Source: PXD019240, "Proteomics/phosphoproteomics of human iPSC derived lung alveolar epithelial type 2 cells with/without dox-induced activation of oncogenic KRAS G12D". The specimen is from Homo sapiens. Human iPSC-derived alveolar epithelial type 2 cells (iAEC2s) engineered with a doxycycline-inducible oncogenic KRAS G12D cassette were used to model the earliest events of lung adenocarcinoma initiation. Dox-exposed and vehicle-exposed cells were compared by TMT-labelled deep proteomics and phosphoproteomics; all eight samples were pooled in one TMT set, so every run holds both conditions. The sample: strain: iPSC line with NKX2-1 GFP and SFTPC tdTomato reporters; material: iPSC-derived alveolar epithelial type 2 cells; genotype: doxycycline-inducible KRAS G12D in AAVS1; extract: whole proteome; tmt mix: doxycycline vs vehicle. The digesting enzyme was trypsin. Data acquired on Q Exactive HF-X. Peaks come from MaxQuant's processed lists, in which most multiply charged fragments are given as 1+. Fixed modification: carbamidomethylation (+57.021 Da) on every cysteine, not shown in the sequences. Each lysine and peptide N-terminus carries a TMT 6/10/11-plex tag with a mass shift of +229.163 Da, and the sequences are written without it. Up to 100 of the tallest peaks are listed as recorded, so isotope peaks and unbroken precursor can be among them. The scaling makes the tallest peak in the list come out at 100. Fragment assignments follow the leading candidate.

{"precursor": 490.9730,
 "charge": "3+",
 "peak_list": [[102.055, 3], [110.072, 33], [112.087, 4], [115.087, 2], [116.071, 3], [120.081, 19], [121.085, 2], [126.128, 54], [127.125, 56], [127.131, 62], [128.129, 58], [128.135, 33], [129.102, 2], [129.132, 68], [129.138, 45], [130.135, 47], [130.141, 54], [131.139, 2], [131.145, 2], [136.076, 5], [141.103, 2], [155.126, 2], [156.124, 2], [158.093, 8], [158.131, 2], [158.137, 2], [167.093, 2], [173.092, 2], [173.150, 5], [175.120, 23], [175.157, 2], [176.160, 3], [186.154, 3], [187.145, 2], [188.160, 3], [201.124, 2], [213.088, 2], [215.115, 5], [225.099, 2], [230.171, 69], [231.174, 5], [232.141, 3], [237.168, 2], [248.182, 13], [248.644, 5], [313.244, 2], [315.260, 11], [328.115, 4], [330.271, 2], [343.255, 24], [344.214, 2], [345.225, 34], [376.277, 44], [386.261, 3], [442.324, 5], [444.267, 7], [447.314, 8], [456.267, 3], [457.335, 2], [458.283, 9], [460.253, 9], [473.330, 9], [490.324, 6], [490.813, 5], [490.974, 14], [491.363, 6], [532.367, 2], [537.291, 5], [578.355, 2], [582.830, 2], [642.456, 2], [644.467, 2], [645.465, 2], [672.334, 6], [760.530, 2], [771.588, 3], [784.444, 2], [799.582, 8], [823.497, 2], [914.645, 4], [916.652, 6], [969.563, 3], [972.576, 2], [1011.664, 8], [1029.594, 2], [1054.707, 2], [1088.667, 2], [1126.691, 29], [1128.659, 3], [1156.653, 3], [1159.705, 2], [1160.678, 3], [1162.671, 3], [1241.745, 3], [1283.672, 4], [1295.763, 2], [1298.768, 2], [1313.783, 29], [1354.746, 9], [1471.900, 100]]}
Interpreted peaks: 112.087: immonium R-NH3, 126.128: tag reporter, 127.125: tag reporter, 127.131: tag reporter, 128.129: tag reporter, 128.135: tag reporter, 129.132: tag reporter, 129.138: tag reporter, 130.135: tag reporter, 130.141: tag reporter, 131.139: tag reporter, 131.145: tag reporter, 158.093: y1-NH3, 175.120: y1, 215.115: y2-NH3, 230.171: whole tag, 231.174: whole tag M+1, 232.141: y2, 315.260: a1, 328.115: internal-PDD, 343.255: b1, 345.225: y3, 442.324: b2, 460.253: y4, 490.974: precursor 3+, 672.334: y6, 771.588: a3, 799.582: b3, 1011.664: b5, 1029.594: y7, 1126.691: b6, 1128.659: y8
Assignment: LVKPDDIGR 99%
Modifications: only the fixed ones | Chemical formula: C60[13C]8H117N15[15N]2O18 | Mass error: +0.0 ppm | Share of listed intensity explained: 64% | Backbone bonds with an ion: 7 of 8 | Source protein: F-box only protein 5 (FBXO5, Q9UKT4) | Position in protein: 62-70 | Taxon: Homo sapiens | Measured neutral mass: 1469.897 Da